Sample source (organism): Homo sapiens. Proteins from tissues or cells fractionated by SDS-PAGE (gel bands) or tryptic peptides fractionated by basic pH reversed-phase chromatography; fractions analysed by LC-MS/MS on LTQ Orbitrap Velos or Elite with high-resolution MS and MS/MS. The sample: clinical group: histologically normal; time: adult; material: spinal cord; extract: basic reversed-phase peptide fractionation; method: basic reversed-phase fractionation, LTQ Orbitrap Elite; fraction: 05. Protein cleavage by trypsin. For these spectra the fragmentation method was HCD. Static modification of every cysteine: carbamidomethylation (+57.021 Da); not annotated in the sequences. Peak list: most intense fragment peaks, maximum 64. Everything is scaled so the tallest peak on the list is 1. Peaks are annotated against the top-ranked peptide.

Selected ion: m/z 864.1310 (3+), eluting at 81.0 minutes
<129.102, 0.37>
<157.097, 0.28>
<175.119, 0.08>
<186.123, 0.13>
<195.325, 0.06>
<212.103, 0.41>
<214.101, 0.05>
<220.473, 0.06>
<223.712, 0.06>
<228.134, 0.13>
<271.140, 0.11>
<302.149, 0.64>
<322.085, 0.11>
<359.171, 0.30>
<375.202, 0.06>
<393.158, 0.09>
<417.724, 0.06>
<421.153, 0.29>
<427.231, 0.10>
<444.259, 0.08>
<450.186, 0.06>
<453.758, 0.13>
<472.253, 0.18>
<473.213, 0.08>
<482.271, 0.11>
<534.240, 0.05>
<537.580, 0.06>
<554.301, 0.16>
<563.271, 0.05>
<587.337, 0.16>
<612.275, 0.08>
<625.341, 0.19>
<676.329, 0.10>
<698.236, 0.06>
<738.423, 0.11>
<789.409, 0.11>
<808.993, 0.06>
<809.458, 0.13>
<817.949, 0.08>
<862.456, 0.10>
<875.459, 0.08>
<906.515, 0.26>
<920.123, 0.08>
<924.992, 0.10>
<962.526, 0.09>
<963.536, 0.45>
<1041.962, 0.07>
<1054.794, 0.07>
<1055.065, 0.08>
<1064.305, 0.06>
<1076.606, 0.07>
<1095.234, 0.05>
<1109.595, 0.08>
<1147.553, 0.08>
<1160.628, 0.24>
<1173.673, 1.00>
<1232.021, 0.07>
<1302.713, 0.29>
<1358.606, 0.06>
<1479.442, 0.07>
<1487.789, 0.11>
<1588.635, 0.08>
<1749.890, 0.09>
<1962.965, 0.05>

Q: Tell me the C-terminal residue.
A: Arginine, i.e. R.

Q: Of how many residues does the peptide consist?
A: 23 amino acid residues.

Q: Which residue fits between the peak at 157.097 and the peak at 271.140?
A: With a residue mass of 114.043, asparagine (N) matches the gap of 114.043.

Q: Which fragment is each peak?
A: y1 (175.12), y4 (554.30), y5 (625.34), y6 (738.42), y7 (809.46), y8 (906.52), y8++ (453.76), y9 (963.54), y9++ (482.27), y10 (1076.61), y11 (1173.67), y11++ (587.34), y12 (1302.71), y15++ (817.95), y16++ (875.46), y17++ (924.99), y19++ (1055.07), y21++ (1160.63), b1 (157.10), b2 (271.14), b5-NH3 (612.28), a1 (129.10), internal GK (186.12), internal NP (212.10), internal PNF (359.17), internal NFL (375.20), internal PNFL (472.25), internal NPNF (473.21)

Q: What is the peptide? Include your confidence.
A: [+43.0058]-LNPNFLVDFGKEPLGPALAHELR, 0.99

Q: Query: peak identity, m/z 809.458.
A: Assignment for m/z 809.458: y7, i.e. the last 7 residues (ALAHELR), charge 1+.

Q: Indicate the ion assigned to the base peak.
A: You are looking at y11 at m/z 1173.673, which corresponds to the last 11 residues (PLGPALAHELR), charge 1+.

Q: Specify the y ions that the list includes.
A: y1, y4, y5, y6, y7, y8, y9, y10, y11, y12, y15, y16, y17, y19 and y21.

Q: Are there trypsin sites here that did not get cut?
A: 1, C-terminal to K11.